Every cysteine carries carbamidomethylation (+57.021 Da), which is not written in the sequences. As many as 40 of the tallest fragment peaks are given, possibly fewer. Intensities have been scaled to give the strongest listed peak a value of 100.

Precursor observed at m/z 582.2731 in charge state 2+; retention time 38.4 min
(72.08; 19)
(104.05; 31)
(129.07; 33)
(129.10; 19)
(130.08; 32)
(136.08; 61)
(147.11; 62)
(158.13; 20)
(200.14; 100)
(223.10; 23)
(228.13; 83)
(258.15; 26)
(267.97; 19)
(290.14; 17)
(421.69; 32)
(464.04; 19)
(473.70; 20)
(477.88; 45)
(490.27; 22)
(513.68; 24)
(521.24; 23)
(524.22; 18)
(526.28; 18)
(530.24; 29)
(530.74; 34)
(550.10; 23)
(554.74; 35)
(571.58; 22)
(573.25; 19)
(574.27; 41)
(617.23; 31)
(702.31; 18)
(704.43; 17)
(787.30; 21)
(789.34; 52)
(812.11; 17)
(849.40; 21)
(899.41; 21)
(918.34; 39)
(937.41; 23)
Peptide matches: {"NLFHDCMVK": 0.95}
Modifications: only the fixed ones; Chemical formula: C50H78N14O14S2; Calculated monoisotopic mass: 1162.5263 Da; Bonds covered: 4 of 8; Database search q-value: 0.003; From protein: Peroxidase (L484_024421, W9SLL6); Observed mass: 1162.532 Da; Residues the ladder does not order: N1-L2, H4-M7
Peaks accounted for:
(72.08; 19) immonium V
(104.05; 31) immonium M
(129.07; 33) ?
(129.10; 19) y1-H2O
(130.08; 32) ?
(136.08; 61) ?
(147.11; 62) y1
(158.13; 20) ?
(200.14; 100) a2
(223.10; 23) ?
(228.13; 83) b2
(258.15; 26) ?
(267.97; 19) ?
(290.14; 17) ?
(421.69; 32) ?
(464.04; 19) ?
(473.70; 20) ?
(477.88; 45) ?
(490.27; 22) ?
(513.68; 24) ?
(521.24; 23) ?
(524.22; 18) ?
(526.28; 18) ?
(530.24; 29) ?
(530.74; 34) ?
(550.10; 23) ?
(554.74; 35) ?
(571.58; 22) ?
(573.25; 19) ?
(574.27; 41) ?
(617.23; 31) ?
(702.31; 18) ?
(704.43; 17) ?
(787.30; 21) ?
(789.34; 52) y6
(812.11; 17) ?
(849.40; 21) ?
(899.41; 21) ?
(918.34; 39) b7
(937.41; 23) ?

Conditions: Organism: Morus alba. Enzyme used for proteolysis: trypsin. Run on 6550 iFunnel Q-TOF LC/MS, fragmented with CID.